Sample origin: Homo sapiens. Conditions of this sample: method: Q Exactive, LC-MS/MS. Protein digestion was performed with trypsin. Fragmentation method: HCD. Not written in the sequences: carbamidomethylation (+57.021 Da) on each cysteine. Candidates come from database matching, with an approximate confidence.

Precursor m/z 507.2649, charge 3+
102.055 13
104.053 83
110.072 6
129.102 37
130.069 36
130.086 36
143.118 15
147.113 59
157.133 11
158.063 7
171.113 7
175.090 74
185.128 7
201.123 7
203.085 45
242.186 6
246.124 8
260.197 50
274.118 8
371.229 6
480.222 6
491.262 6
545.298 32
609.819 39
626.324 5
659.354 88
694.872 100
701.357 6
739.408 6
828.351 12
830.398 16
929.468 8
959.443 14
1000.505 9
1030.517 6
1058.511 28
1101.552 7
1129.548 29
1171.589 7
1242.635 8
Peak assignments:
147.11  y1
260.20  y2
545.30  y9^2+
609.82  y10^2+
659.35  y11^2+
694.87  y12^2+
203.09  b2
129.10  y1-H2O
130.09  y1-NH3
242.19  y2-H2O
371.23  y3-H2O
175.09  a2
143.12  internal AV-CO
171.11  internal AV
201.12  internal VT
102.06  imm(E)
104.05  imm(M)
Best candidate: MAVESRVTQEEIK
Match probability: 99%
PTMs: none
Chemical formula: C63H110N18O23S
Monoisotopic mass: 1518.7712 Da
Error: +1.1 ppm
Matched intensity: 73%
Cleavages seen: 6 of 12
Protein match: Histone deacetylase complex subunit SAP18 (SAP18, O00422)
Position in protein: 1-13
Protein's organism: Homo sapiens
Neutral mass: 1518.773 Da